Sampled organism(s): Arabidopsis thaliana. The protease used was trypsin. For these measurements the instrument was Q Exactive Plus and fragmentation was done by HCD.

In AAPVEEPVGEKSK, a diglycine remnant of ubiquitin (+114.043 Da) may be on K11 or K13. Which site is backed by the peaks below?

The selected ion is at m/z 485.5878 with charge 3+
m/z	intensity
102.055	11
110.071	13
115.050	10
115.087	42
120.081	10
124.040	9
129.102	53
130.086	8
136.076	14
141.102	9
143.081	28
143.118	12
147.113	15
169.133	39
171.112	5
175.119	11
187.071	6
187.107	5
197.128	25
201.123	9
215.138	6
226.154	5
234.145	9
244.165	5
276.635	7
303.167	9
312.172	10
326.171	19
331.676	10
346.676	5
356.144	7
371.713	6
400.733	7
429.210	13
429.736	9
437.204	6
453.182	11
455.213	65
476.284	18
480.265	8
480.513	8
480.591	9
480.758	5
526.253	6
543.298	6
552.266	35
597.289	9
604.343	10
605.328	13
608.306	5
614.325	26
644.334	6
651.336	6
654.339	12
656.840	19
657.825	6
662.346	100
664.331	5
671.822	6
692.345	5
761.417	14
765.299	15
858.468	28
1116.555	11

ion(s): y1 at 147.113 and y2 at 234.145 | fits: K11 | does not fit: K13. It is on K11, making the peptide AAPVEEPVGEK[GG]SK.

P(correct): 0.99
Fragment matches: Imm-E 102.055, a2 115.087, y1-H2O 129.102, y1-NH3 130.086, b2 143.081, y1 147.113, y2 234.145, y4²⁺ 303.167, int(PVE) 326.171, y5²⁺ 331.676, int(EEP) 356.144, int(GEK[GG]) 429.210, y7²⁺ 429.736, int(PVEE) 455.213, y3 476.284, int(PVEEP) 552.266, b6 597.289, y4 605.328, y5-H2O 644.334, int(PVEEPV) 651.336, y11²⁺ 656.840, y5 662.346, y6 761.417, y7 858.468, y9 1116.555